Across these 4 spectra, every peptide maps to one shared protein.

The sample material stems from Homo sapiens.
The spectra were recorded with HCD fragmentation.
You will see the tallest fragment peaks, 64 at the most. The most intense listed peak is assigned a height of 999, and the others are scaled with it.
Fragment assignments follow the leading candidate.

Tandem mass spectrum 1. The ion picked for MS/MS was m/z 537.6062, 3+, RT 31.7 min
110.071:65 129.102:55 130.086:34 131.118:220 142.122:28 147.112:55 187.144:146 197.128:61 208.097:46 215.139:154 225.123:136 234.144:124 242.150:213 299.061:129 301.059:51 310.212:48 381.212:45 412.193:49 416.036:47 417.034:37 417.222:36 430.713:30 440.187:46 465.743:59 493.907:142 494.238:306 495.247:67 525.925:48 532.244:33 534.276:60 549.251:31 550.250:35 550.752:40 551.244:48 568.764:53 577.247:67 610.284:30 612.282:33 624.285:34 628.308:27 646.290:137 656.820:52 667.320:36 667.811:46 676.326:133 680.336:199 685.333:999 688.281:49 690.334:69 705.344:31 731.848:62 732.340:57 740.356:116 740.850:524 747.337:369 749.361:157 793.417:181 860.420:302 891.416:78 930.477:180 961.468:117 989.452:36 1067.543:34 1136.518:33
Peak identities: 147.112 y1+, 234.144 y2+, 381.212 y3+, 680.336 y6+, 793.417 y7+, 930.477 y8+, 465.743 y8++, 1067.543 y9+, 534.276 y9++, 628.308 y11++, 656.820 y12++, 685.333 y13++, 749.361 y14++, 242.150 b2+, 129.102 y1-H2O+, 130.086 y1-NH3+, 676.326 y13-H2O++, 740.356 y14-H2O++, 740.850 y14-NH3++, 225.123 b2-NH3+, 110.071 immonium H
Leading candidate: IQGGTSHHLGQNFSK (0.99)

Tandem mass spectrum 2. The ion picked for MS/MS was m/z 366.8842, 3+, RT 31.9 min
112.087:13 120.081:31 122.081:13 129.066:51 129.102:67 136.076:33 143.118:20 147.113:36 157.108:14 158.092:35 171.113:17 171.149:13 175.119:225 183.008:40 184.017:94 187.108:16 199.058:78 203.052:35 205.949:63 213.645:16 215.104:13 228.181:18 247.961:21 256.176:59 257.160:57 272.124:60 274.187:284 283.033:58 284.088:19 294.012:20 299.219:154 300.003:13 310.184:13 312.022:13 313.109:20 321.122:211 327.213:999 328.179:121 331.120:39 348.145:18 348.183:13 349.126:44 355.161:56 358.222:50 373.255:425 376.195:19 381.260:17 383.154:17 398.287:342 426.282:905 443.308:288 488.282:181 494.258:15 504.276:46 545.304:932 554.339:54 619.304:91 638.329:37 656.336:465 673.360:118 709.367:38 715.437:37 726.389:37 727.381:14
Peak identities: 175.119 y1+, 274.187 y2+, 373.255 y3+, 488.282 y4+, 545.304 y5+, 673.360 y6+, 256.176 b2+, 327.213 b3+, 426.282 b4+, 213.645 b4++, 554.339 b5+, 726.389 b7+, 157.108 y1-H2O+, 158.092 y1-NH3+, 257.160 y2-NH3+, 656.336 y6-NH3+, 328.179 y6-H2O++, 120.081 b2-NH3++, 310.184 b3-NH3+, 709.367 b7-NH3+, 228.181 a2+, 299.219 a3+, 398.287 a4+, 143.118 internal VA-CO, 171.113 internal VA, 187.108 internal DV-CO, 215.104 internal DV, 272.124 internal GDV, 112.087 immonium R-NH3
Leading candidate: RVAVQGDVVR (0.99)

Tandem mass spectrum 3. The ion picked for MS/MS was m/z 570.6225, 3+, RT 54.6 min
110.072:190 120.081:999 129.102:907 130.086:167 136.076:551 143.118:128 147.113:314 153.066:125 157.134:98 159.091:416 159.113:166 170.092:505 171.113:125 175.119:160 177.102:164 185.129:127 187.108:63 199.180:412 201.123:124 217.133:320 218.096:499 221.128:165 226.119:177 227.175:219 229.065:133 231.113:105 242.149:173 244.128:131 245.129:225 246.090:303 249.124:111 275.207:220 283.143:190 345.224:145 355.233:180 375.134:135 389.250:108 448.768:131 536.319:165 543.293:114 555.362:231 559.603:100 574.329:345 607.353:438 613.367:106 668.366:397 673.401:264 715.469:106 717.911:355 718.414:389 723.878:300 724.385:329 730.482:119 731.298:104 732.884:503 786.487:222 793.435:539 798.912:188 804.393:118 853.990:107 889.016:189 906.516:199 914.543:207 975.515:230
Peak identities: 147.113 y1+, 275.207 y2+, 389.250 y3+, 536.319 y4+, 607.353 y5+, 793.435 y6+, 906.516 y7+, 668.366 y10++, 732.884 y11++, 246.090 b2+, 375.134 b3+, 129.102 y1-H2O+, 130.086 y1-NH3+, 723.878 y11-H2O++, 229.065 b2-NH3+, 218.096 a2+, 543.293 internal WDKI, 120.081 immonium F, 159.091 immonium W, 724.385 y11-H2O++ 13C
Leading candidate: NMEWDKIWAFNKK (0.99)

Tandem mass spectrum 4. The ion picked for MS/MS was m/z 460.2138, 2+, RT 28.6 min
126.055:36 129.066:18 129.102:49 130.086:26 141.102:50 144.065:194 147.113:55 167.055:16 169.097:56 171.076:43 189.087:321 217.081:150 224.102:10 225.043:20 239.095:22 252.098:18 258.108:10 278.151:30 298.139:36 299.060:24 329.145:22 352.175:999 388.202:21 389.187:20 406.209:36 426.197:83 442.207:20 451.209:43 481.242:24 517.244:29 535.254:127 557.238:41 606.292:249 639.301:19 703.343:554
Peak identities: 147.113 y1+, 278.151 y2+, 406.209 y3+, 535.254 y4+, 606.292 y5+, 703.343 y6+, 352.175 y6++, 217.081 b2+, 129.102 y1-H2O+, 130.086 y1-NH3+, 388.202 y3-H2O+, 389.187 y3-NH3+, 517.244 y4-H2O+, 189.087 a2+, 451.209 precursor-H2O++, 141.102 internal PA-CO, 169.097 internal PA, 258.108 internal EQ, 298.139 internal PAE, 329.145 internal AEQ, 426.197 internal PAEQ, 557.238 internal PAEQM
Leading candidate: DTPAEQMK (0.99)

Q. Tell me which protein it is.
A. Bifunctional glutamate/proline--tRNA ligase (EPRS1, P07814).